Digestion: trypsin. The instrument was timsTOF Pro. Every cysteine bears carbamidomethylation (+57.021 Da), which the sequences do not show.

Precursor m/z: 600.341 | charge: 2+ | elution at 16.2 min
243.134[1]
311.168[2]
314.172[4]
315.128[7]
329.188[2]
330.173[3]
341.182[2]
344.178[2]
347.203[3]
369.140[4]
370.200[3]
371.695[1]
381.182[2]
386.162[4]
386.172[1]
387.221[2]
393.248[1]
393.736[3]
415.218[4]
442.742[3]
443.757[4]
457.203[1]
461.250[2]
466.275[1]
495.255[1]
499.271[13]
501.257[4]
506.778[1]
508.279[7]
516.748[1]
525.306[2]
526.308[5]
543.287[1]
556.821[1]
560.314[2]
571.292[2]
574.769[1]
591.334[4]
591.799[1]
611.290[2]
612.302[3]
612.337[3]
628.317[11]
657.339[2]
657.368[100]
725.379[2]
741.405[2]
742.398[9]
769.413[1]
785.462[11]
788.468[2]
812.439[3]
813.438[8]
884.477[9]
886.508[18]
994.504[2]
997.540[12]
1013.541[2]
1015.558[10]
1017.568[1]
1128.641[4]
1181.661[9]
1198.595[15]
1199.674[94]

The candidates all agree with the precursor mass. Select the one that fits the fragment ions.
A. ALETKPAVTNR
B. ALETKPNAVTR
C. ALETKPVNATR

C; ALETKPVNATR. The counts of b and y ions that match are 11 for A, 11 for B and 13 for C.

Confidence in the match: 99%
Annotation:
- y3, 347.203
- y4, 461.250
- y5, 560.314
- y6, 657.368
- y6++, 329.188
- y7, 785.462
- y8, 886.508
- y8++, 443.757
- y9, 1015.558
- y9++, 508.279
- y10, 1128.641
- b3, 314.172
- b4, 415.218
- y3-NH3, 330.173
- y5-NH3, 543.287
- y9-H2O, 997.540
- y9-H2O++, 499.271
- b5-H2O, 525.306
- a4, 387.221
- precursor-H2O++, 591.334
- precursor, 1199.674
- internal-LE, 243.134
- internal-PVN, 311.168
Likely interfering peptide: DAQAALQSTHR, 2+, precursor 599.30. Ions: b3 315.128, b5 457.203, y5 628.317, y6 741.405, y7 812.439